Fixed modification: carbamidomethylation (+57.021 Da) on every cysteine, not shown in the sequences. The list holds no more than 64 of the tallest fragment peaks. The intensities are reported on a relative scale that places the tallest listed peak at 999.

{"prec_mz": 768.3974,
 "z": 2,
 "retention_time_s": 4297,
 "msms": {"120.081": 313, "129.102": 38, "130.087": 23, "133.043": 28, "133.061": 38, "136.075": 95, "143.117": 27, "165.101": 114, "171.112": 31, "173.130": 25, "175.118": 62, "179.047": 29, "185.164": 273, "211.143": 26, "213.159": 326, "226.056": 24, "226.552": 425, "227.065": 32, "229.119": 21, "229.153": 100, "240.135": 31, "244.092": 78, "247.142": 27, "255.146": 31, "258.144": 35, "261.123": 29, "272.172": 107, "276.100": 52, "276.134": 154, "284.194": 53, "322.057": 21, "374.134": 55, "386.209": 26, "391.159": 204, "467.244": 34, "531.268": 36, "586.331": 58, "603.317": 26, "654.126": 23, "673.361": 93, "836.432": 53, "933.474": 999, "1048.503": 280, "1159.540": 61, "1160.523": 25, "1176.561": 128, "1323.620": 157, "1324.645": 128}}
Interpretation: IVFQDPYSSLNPR
Confidence in the match: secure, 99%
Mods: none | Formula: C70H106N18O21 | Precursor mass error: +1.5 ppm | Explained intensity: 72% | Bonds covered: 10 of 12 | Species: Fervidobacterium changbaicum | Specificity: one end was not made by the enzyme | Order not shown by the fragments: I1-V2, S9-L10
Peak annotations: 933.474 = y8+, 213.159 = b2+, 120.081 = imm. F, 1048.503 = y9+, 185.164 = a2+, 391.159 = int. FQD, 1323.620 = y11+, 276.134 = int. FQ, 1176.561 = y10+, 272.172 = y2+, 136.075 = imm. Y, 673.361 = y6+, 244.092 = int. QD, 175.118 = y1+, 1159.540 = y10-NH3+, 586.331 = y5+, 836.432 = y7+, 467.244 = y8++, 255.146 = y2-NH3+, 261.123 = int. PY, 247.142 = int. VF, 386.209 = y3+, 603.317 = b5+

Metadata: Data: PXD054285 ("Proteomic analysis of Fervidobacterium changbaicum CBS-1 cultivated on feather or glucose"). The sample analysed here came from Fervidobacterium changbaicum. The sample: strain: CBS-1; genome: CP026721. Cleaved with trypsin. Acquired on Orbitrap Exploris 480.